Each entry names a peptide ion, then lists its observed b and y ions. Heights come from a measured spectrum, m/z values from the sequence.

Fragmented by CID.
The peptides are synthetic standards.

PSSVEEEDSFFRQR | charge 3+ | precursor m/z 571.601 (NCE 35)
<peaks>
peak 175.1190 I=1 [y1]
peak 185.0921 I=5 [b2]
peak 272.1241 I=2 [b3]
peak 371.1925 I=2 [b4]
peak 420.7274 I=33 [y6^2+]
peak 478.2408 I=7 [y7^2+]
peak 500.2351 I=3 [b5]
peak 542.7621 I=9 [y8^2+]
peak 607.2834 I=9 [y9^2+]
peak 629.2777 I=2 [b6]
peak 671.8047 I=19 [y10^2+]
peak 705.8123 I=1 [b12^2+]
peak 721.3389 I=18 [y11^2+]
peak 758.3203 I=9 [b7]
peak 764.8550 I=100 [y12^2+]
peak 769.8416 I=2 [b13^2+]
peak 808.3710 I=51 [y13^2+]
peak 840.4475 I=2 [y6]
peak 873.3472 I=5 [b8]
peak 955.4744 I=1 [y7]
</peaks>

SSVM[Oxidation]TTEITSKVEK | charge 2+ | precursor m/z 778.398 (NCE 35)
<peaks>
peak 274.1397 I=4 [b3]
peak 276.1554 I=9 [y2]
peak 375.2238 I=15 [y3]
peak 421.1751 I=10 [b4]
peak 503.3188 I=9 [y4]
peak 517.7900 I=1 [y9^2+]
peak 522.2228 I=3 [b5]
peak 568.3139 I=5 [y10^2+]
peak 590.3508 I=21 [y5]
peak 591.2896 I=7 [b11^2+]
peak 623.2705 I=4 [b6]
peak 640.8237 I=3 [b12^2+]
peak 641.8316 I=62 [y11^2+]
peak 691.3985 I=100 [y6]
peak 705.3450 I=5 [b13^2+]
peak 734.8818 I=24 [y13^2+]
peak 752.3131 I=12 [b7]
peak 804.4825 I=47 [y7]
peak 865.3972 I=7 [b8]
peak 933.5251 I=45 [y8]
peak 966.4448 I=3 [b9]
peak 1034.5729 I=51 [y9]
peak 1053.4769 I=3 [b10]
peak 1135.6205 I=59 [y10]
peak 1181.5718 I=6 [b11]
peak 1280.6403 I=23 [b12]
peak 1282.6559 I=18 [y11]
peak 1381.7244 I=3 [y12]
peak 1409.6829 I=21 [b13]
</peaks>

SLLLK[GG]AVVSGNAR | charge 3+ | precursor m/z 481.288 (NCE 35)
<peaks>
peak 201.1234 I=13 [b2]
peak 252.6299 I=4 [y5^2+]
peak 302.1641 I=10 [y6^2+]
peak 314.2074 I=14 [b3]
peak 351.6983 I=2 [y7^2+]
peak 360.1990 I=4 [y3]
peak 387.2169 I=3 [y8^2+]
peak 417.2205 I=29 [y4]
peak 420.2711 I=12 [b7^2+]
peak 427.2915 I=11 [b4]
peak 469.8053 I=19 [b8^2+]
peak 504.2525 I=46 [y5]
peak 508.2858 I=21 [y9^2+]
peak 513.3213 I=14 [b9^2+]
peak 541.8320 I=1 [b10^2+]
peak 564.8278 I=26 [y10^2+]
peak 598.8535 I=1 [b11^2+]
peak 603.3209 I=27 [y6]
peak 621.3699 I=100 [y11^2+]
peak 634.3721 I=1 [b12^2+]
peak 669.4294 I=4 [b5]
peak 740.4665 I=4 [b6]
peak 773.4265 I=1 [y8]
peak 839.5349 I=9 [b7]
peak 938.6033 I=2 [b8]
</peaks>

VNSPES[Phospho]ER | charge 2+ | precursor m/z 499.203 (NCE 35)
<peaks>
peak 175.1190 I=8 [y1]
peak 214.1186 I=41 [b2]
peak 301.1506 I=30 [b3]
peak 304.1616 I=10 [y2]
peak 349.1313 I=10 [y5^2+]
peak 392.6473 I=20 [y6^2+]
peak 398.2034 I=8 [b4]
peak 449.6688 I=100 [y7^2+]
peak 471.1599 I=26 [y3]
peak 527.2460 I=1 [b5]
peak 600.2025 I=10 [y4]
peak 697.2552 I=47 [y5]
peak 784.2873 I=71 [y6]
peak 823.2869 I=4 [b7]
peak 898.3302 I=6 [y7]
</peaks>

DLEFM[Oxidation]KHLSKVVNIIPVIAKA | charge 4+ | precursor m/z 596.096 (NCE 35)
<peaks>
peak 201.6392 I=9 [y4^2+]
peak 218.1499 I=3 [y2]
peak 229.1183 I=4 [b2]
peak 289.1870 I=5 [y3]
peak 299.6998 I=29 [y6^2+]
peak 356.2418 I=2 [y7^2+]
peak 358.1609 I=2 [b3]
peak 402.2711 I=10 [y4]
peak 412.7838 I=2 [y8^2+]
peak 459.2129 I=3 [b7^2+]
peak 481.9270 I=2 [b12^3+]
peak 501.3395 I=6 [y5]
peak 505.2293 I=4 [b4]
peak 515.7549 I=4 [b8^2+]
peak 519.3395 I=5 [y10^2+]
peak 534.6749 I=3 [y15^3+]
peak 557.6360 I=77 [b14^3+]
peak 559.2710 I=5 [b9^2+]
peak 568.8737 I=12 [y11^2+]
peak 577.3732 I=8 [y16^3+]
peak 598.3923 I=54 [y6]
peak 623.3184 I=3 [b10^2+]
peak 626.3850 I=2 [y17^3+]
peak 627.6816 I=4 [b16^3+]
peak 632.9212 I=1 [y12^2+]
peak 652.2647 I=2 [b5]
peak 660.7044 I=9 [b17^3+]
peak 672.8527 I=8 [b11^2+]
peak 675.4078 I=8 [y18^3+]
peak 676.4372 I=5 [y13^2+]
peak 698.3991 I=5 [b18^3+]
peak 711.4763 I=6 [y7]
peak 718.4220 I=11 [y19^3+]
peak 722.3868 I=15 [b12^2+]
peak 732.9792 I=4 [y14^2+]
peak 756.1167 I=3 [y20^3+]
peak 764.7764 I=9 [b20^3+]
peak 779.4083 I=25 [b13^2+]
peak 780.3597 I=16 [b6]
peak 801.5087 I=2 [y15^2+]
peak 824.5604 I=1 [y8]
peak 835.9504 I=100 [b14^2+]
peak 865.5562 I=2 [y16^2+]
peak 892.4924 I=57 [b15^2+]
peak 990.5530 I=6 [b17^2+]
</peaks>

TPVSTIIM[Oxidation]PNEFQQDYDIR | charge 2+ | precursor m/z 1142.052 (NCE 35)
<peaks>
peak 385.2082 I=1 [b4]
peak 403.2299 I=2 [y3]
peak 566.2933 I=4 [y4]
peak 599.3399 I=7 [b6]
peak 681.3203 I=4 [y5]
peak 712.4240 I=8 [b7]
peak 786.3434 I=3 [y12^2+]
peak 809.3788 I=5 [y6]
peak 842.8854 I=9 [y13^2+]
peak 859.4594 I=14 [b8]
peak 899.4274 I=1 [y14^2+]
peak 937.4374 I=6 [y7]
peak 956.5121 I=1 [b9]
peak 993.4673 I=9 [y16^2+]
peak 1043.0015 I=2 [y17^2+]
peak 1070.5551 I=2 [b10]
peak 1084.5059 I=7 [y8]
peak 1199.5977 I=2 [b11]
peak 1213.5483 I=3 [y9]
peak 1327.5913 I=3 [y10]
peak 1346.6660 I=3 [b12]
peak 1424.6440 I=100 [y11]
peak 1474.7246 I=3 [b13]
peak 1571.6794 I=39 [y12]
peak 1602.7832 I=2 [b14]
peak 1684.7635 I=26 [y13]
peak 1717.8102 I=3 [b15]
peak 1797.8477 I=5 [y14]
peak 1898.8953 I=1 [y15]
peak 1985.9274 I=2 [y16]
peak 1995.9004 I=5 [b17]
</peaks>

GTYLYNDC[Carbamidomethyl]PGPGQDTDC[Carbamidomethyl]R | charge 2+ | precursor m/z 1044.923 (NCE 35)
<peaks>
peak 322.1397 I=1 [b3]
peak 335.1496 I=10 [y2]
peak 435.2238 I=3 [b4]
peak 450.1765 I=4 [y3]
peak 551.2242 I=9 [y4]
peak 598.2871 I=5 [b5]
peak 631.7480 I=1 [y11^2+]
peak 666.2512 I=16 [y5]
peak 712.3301 I=2 [b6]
peak 746.2830 I=1 [y13^2+]
peak 794.3098 I=4 [y6]
peak 827.3570 I=18 [b7]
peak 851.3312 I=2 [y7]
peak 884.3567 I=13 [y15^2+]
peak 948.3840 I=24 [y8]
peak 965.8884 I=9 [y16^2+]
peak 987.3876 I=21 [b8]
peak 1005.4055 I=13 [y9]
peak 1016.4122 I=1 [y17^2+]
peak 1084.4404 I=6 [b9]
peak 1102.4583 I=100 [y10]
peak 1141.4619 I=6 [b10]
peak 1262.4889 I=30 [y11]
peak 1377.5157 I=13 [y12]
peak 1423.5947 I=6 [b13]
peak 1491.5587 I=22 [y13]
peak 1538.6216 I=5 [b14]
peak 1639.6693 I=3 [b15]
peak 1654.6221 I=10 [y14]
peak 1754.6963 I=6 [b16]
peak 1914.7269 I=2 [b17]
</peaks>

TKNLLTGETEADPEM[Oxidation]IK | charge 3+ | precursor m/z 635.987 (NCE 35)
<peaks>
peak 204.1198 I=1 [y3^2+]
peak 229.1421 I=2 [b4^2+]
peak 230.1499 I=1 [b2]
peak 260.1969 I=5 [y2]
peak 317.1674 I=42 [y5^2+]
peak 344.1928 I=14 [b3]
peak 374.6809 I=12 [y6^2+]
peak 407.2323 I=11 [y3]
peak 410.1995 I=7 [y7^2+]
peak 429.2400 I=5 [b8^2+]
peak 457.2769 I=19 [b4]
peak 474.7208 I=5 [y8^2+]
peak 479.7638 I=14 [b9^2+]
peak 525.2446 I=25 [y9^2+]
peak 536.2748 I=17 [y4]
peak 544.2852 I=45 [b10^2+]
peak 570.3610 I=100 [b5]
peak 579.8037 I=59 [b11^2+]
peak 589.7659 I=7 [y10^2+]
peak 618.2767 I=53 [y11^2+]
peak 633.3276 I=3 [y5]
peak 668.8005 I=6 [y12^2+]
peak 671.4086 I=18 [b6]
peak 685.8436 I=9 [b13^2+]
peak 728.4301 I=8 [b7]
peak 748.3546 I=90 [y6]
peak 750.3648 I=19 [b14^2+]
peak 781.8845 I=12 [y14^2+]
peak 819.3917 I=88 [y7]
peak 823.8825 I=16 [b15^2+]
peak 857.4727 I=25 [b8]
peak 880.4246 I=28 [b16^2+]
peak 902.9535 I=3 [y16^2+]
peak 948.4343 I=11 [y8]
peak 958.5204 I=12 [b9]
peak 1049.4819 I=3 [y9]
peak 1087.5630 I=4 [b10]
peak 1158.6001 I=2 [b11]
peak 1273.6271 I=6 [b12]
</peaks>

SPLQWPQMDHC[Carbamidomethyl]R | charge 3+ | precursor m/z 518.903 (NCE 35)
<peaks>
peak 175.1190 I=1 [y1]
peak 185.0921 I=6 [b2]
peak 236.6079 I=5 [y3^2+]
peak 294.1214 I=1 [y4^2+]
peak 298.1761 I=10 [b3]
peak 335.1496 I=3 [y2]
peak 359.6416 I=3 [y5^2+]
peak 423.6709 I=3 [y6^2+]
peak 426.2347 I=15 [b4]
peak 472.2085 I=38 [y3]
peak 565.2369 I=100 [y8^2+]
peak 587.2355 I=7 [y4]
peak 610.7795 I=2 [b10^2+]
peak 612.3140 I=11 [b5]
peak 629.2662 I=40 [y9^2+]
peak 685.8082 I=77 [y10^2+]
peak 690.7948 I=3 [b11^2+]
peak 709.3668 I=2 [b6]
peak 718.2759 I=8 [y5]
peak 734.3347 I=5 [y11^2+]
peak 837.4254 I=3 [b7]
peak 846.3345 I=2 [y6]
peak 943.3873 I=7 [y7]
peak 1129.4666 I=1 [y8]
</peaks>

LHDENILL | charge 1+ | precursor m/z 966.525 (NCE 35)
<peaks>
peak 366.1772 I=2 [b3]
peak 472.3130 I=6 [y4]
peak 495.2198 I=4 [b4]
peak 609.2627 I=11 [b5]
peak 722.3468 I=88 [b6]
peak 835.4308 I=100 [b7]
peak 853.4414 I=4 [y7]
</peaks>

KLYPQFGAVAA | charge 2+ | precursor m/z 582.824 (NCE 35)
<peaks>
peak 242.1863 I=2 [b2]
peak 260.1605 I=2 [y3]
peak 388.2191 I=4 [y5]
peak 405.2496 I=27 [b3]
peak 453.2476 I=4 [b8^2+]
peak 502.3024 I=22 [b4]
peak 535.2875 I=3 [y6]
peak 538.3004 I=100 [b10^2+]
peak 630.3610 I=5 [b5]
peak 663.3461 I=1 [y7]
peak 760.3988 I=35 [y8]
peak 777.4294 I=5 [b6]
peak 834.4509 I=2 [b7]
peak 905.4880 I=9 [b8]
peak 923.4622 I=5 [y9]
peak 1004.5564 I=28 [b9]
</peaks>